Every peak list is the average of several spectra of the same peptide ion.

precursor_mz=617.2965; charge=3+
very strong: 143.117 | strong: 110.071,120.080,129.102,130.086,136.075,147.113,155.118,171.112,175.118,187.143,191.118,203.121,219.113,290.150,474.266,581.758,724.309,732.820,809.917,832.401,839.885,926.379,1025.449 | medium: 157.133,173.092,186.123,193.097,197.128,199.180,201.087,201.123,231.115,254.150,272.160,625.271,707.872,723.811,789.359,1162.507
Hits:
- GITINTSHVEYD(mmts)TPTR [probable, 90%]
Share of listed intensity explained: 30%
Bonds covered: 4 of 15
Fragment annotation:
y1	175.12
y4	474.27
b2	171.11
b3	272.16
y12-18^2	724.31
b3-18	254.15
a2	143.12
imm(H)	110.07
imm(Y)	136.08

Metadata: The origin of the sample is Escherichia coli. For these spectra the fragmentation method was HCD.